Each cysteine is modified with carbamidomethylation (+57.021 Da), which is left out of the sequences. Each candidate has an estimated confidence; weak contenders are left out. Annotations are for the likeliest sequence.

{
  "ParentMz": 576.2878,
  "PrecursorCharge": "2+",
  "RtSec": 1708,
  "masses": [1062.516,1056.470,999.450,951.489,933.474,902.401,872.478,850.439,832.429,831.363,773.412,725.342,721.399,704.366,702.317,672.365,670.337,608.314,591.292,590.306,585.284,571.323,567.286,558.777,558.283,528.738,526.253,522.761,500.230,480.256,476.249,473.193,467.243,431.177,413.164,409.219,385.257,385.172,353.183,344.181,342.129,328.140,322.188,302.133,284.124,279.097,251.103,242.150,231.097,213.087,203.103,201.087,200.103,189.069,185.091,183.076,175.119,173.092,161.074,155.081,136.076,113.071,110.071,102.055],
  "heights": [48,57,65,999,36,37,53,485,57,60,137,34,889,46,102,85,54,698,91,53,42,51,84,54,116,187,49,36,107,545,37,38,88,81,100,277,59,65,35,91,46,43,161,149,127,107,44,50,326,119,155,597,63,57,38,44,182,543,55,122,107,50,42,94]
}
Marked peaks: 102.055 [immonium E]; 173.092 [a2]; 175.119 [y1]; 183.076 [b2-H2O]; 200.103 [QA internal]; 201.087 [b2]; 203.103 [ET-CO internal]; 213.087 [ET-H2O internal]; 231.097 [ET internal]; 242.150 [LQ internal]; 284.124 [b3-H2O]; 302.133 [b3]; 322.188 [y2]; 344.181 [TEL internal]; 409.219 [y3]; 413.164 [b4-H2O]; 431.177 [b4]; 467.243 [y8-H2O 2+]; 476.249 [y8 2+]; 480.256 [y4]; 526.253 [b5-H2O]; 567.286 [parent-H2O 2+]; 590.306 [y5-H2O]; 591.292 [y5-NH3]; 608.314 [y5]; 704.366 [y6-NH3]; 721.399 [y6]; 725.342 [b7-H2O]; 832.429 [y7-H2O]; 850.439 [y7]; 933.474 [y8-H2O]; 951.489 [y8]; 1062.516 [y9-H2O]
Interpretation: AETELQASFR
Chance of being right: 99%
Other possibilities: none close
Elemental formula: C49H78N14O18
Calculated mass: 1150.5619 Da
Share of listed intensity explained: 77%
Observed mass: 1150.561 Da
Stretches of unproven order: A1-E2

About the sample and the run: Conditions of this sample: run type: standard. Fragmentation mode: HCD. Sample: chemically synthesised peptides.